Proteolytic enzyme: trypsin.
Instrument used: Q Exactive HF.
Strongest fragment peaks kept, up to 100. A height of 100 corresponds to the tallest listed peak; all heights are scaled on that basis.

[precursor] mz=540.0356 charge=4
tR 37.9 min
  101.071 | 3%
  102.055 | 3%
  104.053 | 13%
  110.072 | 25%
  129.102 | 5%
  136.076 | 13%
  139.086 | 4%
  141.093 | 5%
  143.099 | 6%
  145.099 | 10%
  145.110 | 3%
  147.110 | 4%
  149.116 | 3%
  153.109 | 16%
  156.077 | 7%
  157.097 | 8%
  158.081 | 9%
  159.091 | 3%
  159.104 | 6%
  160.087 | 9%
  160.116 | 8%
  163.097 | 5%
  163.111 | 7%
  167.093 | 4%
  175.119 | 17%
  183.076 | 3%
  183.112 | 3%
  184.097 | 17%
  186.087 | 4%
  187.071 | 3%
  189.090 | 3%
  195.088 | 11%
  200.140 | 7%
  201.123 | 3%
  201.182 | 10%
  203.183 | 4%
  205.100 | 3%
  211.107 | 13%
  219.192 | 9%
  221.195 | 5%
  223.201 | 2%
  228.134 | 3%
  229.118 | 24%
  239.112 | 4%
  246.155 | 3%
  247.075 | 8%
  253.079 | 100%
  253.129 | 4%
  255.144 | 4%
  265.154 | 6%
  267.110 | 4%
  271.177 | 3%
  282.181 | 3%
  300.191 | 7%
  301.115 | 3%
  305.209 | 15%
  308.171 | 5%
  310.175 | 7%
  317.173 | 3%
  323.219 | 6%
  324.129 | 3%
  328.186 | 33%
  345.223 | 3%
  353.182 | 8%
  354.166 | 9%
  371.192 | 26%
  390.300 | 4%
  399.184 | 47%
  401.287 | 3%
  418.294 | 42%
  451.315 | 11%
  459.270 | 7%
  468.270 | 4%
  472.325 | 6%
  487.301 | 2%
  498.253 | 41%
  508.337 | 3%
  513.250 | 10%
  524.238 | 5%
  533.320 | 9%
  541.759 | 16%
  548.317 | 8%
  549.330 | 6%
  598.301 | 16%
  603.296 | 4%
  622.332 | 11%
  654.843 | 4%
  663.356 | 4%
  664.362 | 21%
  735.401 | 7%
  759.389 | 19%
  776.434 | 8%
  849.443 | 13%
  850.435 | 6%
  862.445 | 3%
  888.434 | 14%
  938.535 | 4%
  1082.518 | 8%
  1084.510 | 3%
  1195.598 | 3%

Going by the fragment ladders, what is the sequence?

With m/z 540.0356 and charge 4+, the precursor has a neutral mass of 2156.113 Da.

Beginning at water plus a proton (19.018), read the y ions from the C-terminus:
y1 175.119: +156.101 = R
y2 246.155: +71.036 = A
y3 345.223: +99.068 = V
y4 459.270: +114.047 = N
y5 622.332: +163.062 = Y
y6 759.389: +137.057 = H
y7 888.434: +129.045 = E
y9 1082.518: +194.084 = possibly G + H
y10 1195.598: +113.080 = L/I
Subtracting the last y ion from MH+: 961.52 = an unassigned stretch

b series (read from the N-terminus; start 1.007, a proton):
b1 418.294: +417.287 = L/I with the terminal +304.21
b2 549.330: +131.036 = M
b3 664.362: +115.032 = D
b4 735.401: +71.039 = A
b5 849.443: +114.042 = N

Given the precursor mass, the b ion at 849.443 and the y ion at 1195.598 break bonds that are 113.09 apart: L/I

These steps get as far as (+304.21)-LMDANLL[194.084]EHYNVAR, leaving the gaps open. Leu and Ile weigh the same, so both are written L.

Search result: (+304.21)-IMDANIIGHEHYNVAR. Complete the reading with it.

194.084 Da is GH, whose residues add up to 194.080.
Calculated mass 2156.110 Da; observed 2156.113 Da.

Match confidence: high, 99%
Fragment assignments: 418.294 -> b1, 110.072 -> Imm-H, 664.362 -> b3, 759.389 -> y6, 175.119 -> y1, 541.759 -> y9++, 598.301 -> y10++, 888.434 -> y7, 136.076 -> Imm-Y, 849.443 -> b5, 104.053 -> Imm-M, 622.332 -> y5, 513.250 -> y8++, 1082.518 -> y9, 459.270 -> y4, 735.401 -> b4, 549.330 -> b2, 308.171 -> internal-IGH, 390.300 -> a1, 654.843 -> y11++, 324.129 -> internal-GHE, 345.223 -> y3, 301.115 -> internal-DAN, 102.055 -> Imm-E, 1195.598 -> y10, 246.155 -> y2